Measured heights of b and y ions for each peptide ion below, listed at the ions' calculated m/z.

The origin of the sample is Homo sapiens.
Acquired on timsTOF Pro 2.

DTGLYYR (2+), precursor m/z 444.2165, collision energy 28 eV
338.182	23	y2+
501.246	34	y3+
614.330	25	y4+
671.351	100	y5+
772.399	13	y6+

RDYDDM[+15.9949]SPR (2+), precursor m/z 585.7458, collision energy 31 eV
272.135	58	b2+
272.172	58	y2+
359.204	67	y3+
435.199	78	b3+
506.239	77	y4+
550.226	33	b4+
621.266	51	y5+
665.253	100	b5+
736.293	13	y6+
899.320	29	b7+

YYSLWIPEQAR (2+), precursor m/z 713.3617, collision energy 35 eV
246.156	31	y2+
327.134	33	b2+
374.215	16	y3+
414.166	18	b3+
503.257	13	y4+
527.250	16	b4+
600.310	100	y5+
713.329	9	b5+
713.394	42	y6+
826.413	8	b6+
899.473	28	y7+
1012.557	13	y8+
1099.589	16	y9+

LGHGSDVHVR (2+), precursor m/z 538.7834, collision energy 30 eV
274.187	53	y2+
308.172	55	b3+
411.246	45	y3+
510.315	51	y4+
567.252	85	b6+
625.342	81	y5+
666.321	21	b7+
712.374	89	y6+
769.395	100	y7+
803.379	51	b8+
906.454	47	y8+
963.476	51	y9+

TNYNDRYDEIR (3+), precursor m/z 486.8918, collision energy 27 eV
216.098	6	b2+
288.203	22	y2+
379.161	6	b3+
382.670	8	b6++
417.246	20	y3+
426.222	18	y6++
464.201	9	b7++
483.736	17	y7++
532.273	16	y4+
540.757	45	y8++
622.289	100	y9++
679.310	64	y10++
695.336	8	y5+
927.396	3	b7+
966.464	3	y7+

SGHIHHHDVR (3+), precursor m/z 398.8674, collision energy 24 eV
263.640	48	y4++
274.187	85	y2+
282.120	45	b3+
332.170	55	y5++
389.214	55	y3+
395.204	100	b4+
400.699	62	y6++
457.241	43	y7++
461.207	63	b8++
525.771	56	y8++
526.273	59	y4+
532.263	31	b5+
554.281	10	y9++
663.332	44	y5+
800.391	25	y6+
913.475	10	y7+

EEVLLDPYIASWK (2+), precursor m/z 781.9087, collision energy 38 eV
259.092	68	b2+
333.192	19	y2+
358.161	100	b3+
420.224	24	y3+
471.245	71	b4+
491.261	9	y4+
584.329	17	b5+
604.345	4	y5+
699.356	9	b6+
767.409	11	y6+
864.461	44	y7+
959.472	10	b8+
979.488	19	y8+
1092.572	11	y9+
1143.593	4	b10+
1205.656	8	y10+

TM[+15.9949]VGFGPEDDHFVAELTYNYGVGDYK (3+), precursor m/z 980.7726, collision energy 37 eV
249.090	29	b2+
310.176	9	y2+
348.159	27	b3+
405.180	30	b4+
482.225	42	y4+
552.249	100	b5+
581.293	19	y5+
590.269	34	y10++
609.270	17	b6+
638.314	26	y6+
646.812	40	y11++
675.277	34	b12++
711.333	25	y12++
724.811	40	b13++
746.851	46	y13++
760.330	33	b14++
801.378	34	y7+
824.851	10	b15++
881.393	58	b16++
915.421	45	y8+
931.917	34	b17++
938.449	22	y16++
1013.449	55	b18++
1070.470	34	b19++
1078.484	22	y9+
1152.002	42	b20++
1179.532	47	y10+
1180.512	32	b21++
1195.035	24	y21++
1258.557	25	b23++
1346.614	9	y24++

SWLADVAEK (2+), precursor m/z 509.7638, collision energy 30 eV
274.119	46	b2+
276.155	29	y2+
347.193	41	y3+
387.203	24	b3+
446.261	25	y4+
458.240	14	b4+
561.288	34	y5+
573.267	11	b5+
632.325	100	y6+
745.409	71	y7+

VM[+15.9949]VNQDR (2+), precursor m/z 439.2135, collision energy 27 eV
247.111	14	b2+
290.146	10	y2+
346.180	5	b3+
418.204	12	y3+
532.247	80	y4+
631.316	100	y5+

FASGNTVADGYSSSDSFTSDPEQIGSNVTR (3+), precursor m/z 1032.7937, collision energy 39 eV
375.235	57	y3+
437.741	47	y8++
489.278	66	y4+
550.788	100	y10++
576.310	49	y5+
578.257	25	b6+
608.302	46	y11++
633.331	80	y6+
651.818	46	y12++
677.325	34	b7+
702.342	11	y13++
746.416	10	y7+
863.389	23	b9+
874.474	12	y8+
876.905	33	y16++
1003.517	44	y9+
1007.453	55	y19++
1083.474	45	b11+
1100.569	28	y10+
1117.496	28	y21++
1175.009	38	y22++
1215.596	25	y11+
1459.597	22	b15+

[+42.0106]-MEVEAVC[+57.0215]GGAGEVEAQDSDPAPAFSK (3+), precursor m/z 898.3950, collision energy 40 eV
234.145	41	y2+
303.101	23	b2+
381.213	28	y3+
402.169	47	b3+
452.250	7	y4+
531.212	66	b4+
549.303	49	y5+
581.772	35	y11++
602.249	100	b5+
620.340	32	y6+
701.317	43	b6+
717.393	44	y7+
824.378	16	y16++
832.420	7	y8+
888.408	15	y18++
916.919	32	y19++
918.370	22	b8+
919.452	20	y9+
975.391	23	b9+
996.934	30	y20++
1034.479	12	y10+
1046.468	28	y21++
1146.508	33	y23++
1162.537	22	y11+
1233.575	25	y12+
1362.617	6	y13+